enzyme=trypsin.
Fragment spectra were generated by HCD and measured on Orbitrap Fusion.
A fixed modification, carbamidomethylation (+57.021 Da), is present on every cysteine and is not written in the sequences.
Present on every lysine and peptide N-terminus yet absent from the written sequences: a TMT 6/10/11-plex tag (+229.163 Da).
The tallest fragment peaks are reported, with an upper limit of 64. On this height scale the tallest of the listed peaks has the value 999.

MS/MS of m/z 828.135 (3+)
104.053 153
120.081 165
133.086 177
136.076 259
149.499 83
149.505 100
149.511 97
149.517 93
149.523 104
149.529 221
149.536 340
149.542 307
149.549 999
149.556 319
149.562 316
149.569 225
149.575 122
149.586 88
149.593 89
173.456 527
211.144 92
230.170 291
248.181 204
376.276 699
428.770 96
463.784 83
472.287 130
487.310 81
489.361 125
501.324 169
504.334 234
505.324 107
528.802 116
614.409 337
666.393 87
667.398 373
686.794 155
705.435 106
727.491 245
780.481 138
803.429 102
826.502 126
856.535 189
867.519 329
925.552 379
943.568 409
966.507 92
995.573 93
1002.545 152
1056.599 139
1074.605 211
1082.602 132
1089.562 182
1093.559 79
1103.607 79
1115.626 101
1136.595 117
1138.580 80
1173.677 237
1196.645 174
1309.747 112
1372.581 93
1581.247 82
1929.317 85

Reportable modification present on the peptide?
No, none.

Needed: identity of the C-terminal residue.
Residue: lysine (K).

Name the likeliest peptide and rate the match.
SLAILESMVLNSQSLYQK
Assignment confidence: 99%

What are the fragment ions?
imm. M at 104.053, imm. Y at 136.076, intact tag at 230.170, y1 at 376.276, y2-NH3 at 487.310, b3 at 501.324, y2 at 504.334, b4 at 614.409, y3 at 667.398, b5 at 727.491, y4 at 780.481, b6 at 856.535, y5 at 867.519, b7-H2O at 925.552, b7 at 943.568, y6 at 995.573, b8-H2O at 1056.599, b8 at 1074.605, y7 at 1082.602, b9 at 1173.677, y8 at 1196.645

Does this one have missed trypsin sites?
It has none.

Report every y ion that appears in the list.
y1, y2, y3, y4, y5, y6, y7 and y8.